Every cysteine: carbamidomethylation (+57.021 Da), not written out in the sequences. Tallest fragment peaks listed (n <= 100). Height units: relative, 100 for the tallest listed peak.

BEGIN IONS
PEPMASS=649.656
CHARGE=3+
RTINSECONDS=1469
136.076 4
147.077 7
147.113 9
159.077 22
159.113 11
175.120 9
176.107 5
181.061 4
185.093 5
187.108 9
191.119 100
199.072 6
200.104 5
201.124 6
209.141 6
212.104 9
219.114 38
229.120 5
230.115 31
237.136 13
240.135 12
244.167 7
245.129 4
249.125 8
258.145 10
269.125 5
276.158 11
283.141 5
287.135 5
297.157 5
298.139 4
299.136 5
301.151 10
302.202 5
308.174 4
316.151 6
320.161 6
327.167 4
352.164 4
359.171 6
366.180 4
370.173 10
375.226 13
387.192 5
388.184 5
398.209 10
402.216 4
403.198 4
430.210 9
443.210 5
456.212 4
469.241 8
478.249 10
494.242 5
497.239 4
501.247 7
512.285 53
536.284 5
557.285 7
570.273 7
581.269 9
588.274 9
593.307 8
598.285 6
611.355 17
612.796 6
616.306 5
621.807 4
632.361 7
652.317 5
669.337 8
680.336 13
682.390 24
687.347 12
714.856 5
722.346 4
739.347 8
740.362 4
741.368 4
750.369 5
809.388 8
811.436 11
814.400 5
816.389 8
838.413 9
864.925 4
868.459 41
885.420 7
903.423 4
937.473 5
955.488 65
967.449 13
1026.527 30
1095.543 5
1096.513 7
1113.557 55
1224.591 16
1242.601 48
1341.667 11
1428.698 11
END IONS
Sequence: AFTGAASVESASGEAVHVEK
Confidence: almost certain, 99%
Matched intensity: 75% | Bond coverage: 17 of 19 | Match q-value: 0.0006 | Neutral mass: 1945.946 Da | Peptide ends: one end was not made by the enzyme | Stretches of unproven order: A1-F2, G4-A5
What each peak is:
m/z 147.113: y1+
m/z 159.077: int TG
m/z 159.113: int SV-CO
m/z 187.108: int SV
m/z 191.119: a2+
m/z 200.104: int GAA
m/z 201.124: int VE-CO
m/z 209.141: int VH-CO
m/z 212.104: int TGA-H2O
m/z 219.114: b2+
m/z 229.120: int VE
m/z 230.115: int TGA
m/z 237.136: int VH
m/z 249.125: int FT
m/z 258.145: y2-H2O+
m/z 276.158: y2+
m/z 287.135: int GAAS
m/z 298.139: int SVE-H2O
m/z 301.151: int TGAA
m/z 308.174: int AVH
m/z 316.151: int SVE
m/z 320.161: b3+
m/z 359.171: b4-H2O+
m/z 366.180: int HVE
m/z 375.226: y3+
m/z 387.192: int ASVE
m/z 430.210: b5-H2O+
m/z 469.241: y9-H2O++
m/z 478.249: y9++
m/z 501.247: b6-H2O+
m/z 512.285: y4+
m/z 557.285: y11++
m/z 588.274: b7-H2O+
m/z 611.355: y5+
m/z 612.796: y12-H2O++
m/z 621.807: y12++
m/z 682.390: y6+
m/z 687.347: b8-H2O+
m/z 714.856: y14++
m/z 741.368: y15-H2O++
m/z 750.369: y15++
m/z 811.436: y7+
m/z 814.400: y17++
m/z 816.389: b9-H2O+
m/z 864.925: y18++
m/z 868.459: y8+
m/z 903.423: b10-H2O+
m/z 937.473: y9-H2O+
m/z 955.488: y9+
m/z 1026.527: y10+
m/z 1095.543: y11-H2O+
m/z 1113.557: y11+
m/z 1224.591: y12-H2O+
m/z 1242.601: y12+
m/z 1341.667: y13+
m/z 1428.698: y14+

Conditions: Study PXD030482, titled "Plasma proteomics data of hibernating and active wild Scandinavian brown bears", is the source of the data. The sample was sourced from Ursus arctos arctos. For digestion, trypsin was used. How were the spectra acquired? On Q Exactive HF, using HCD.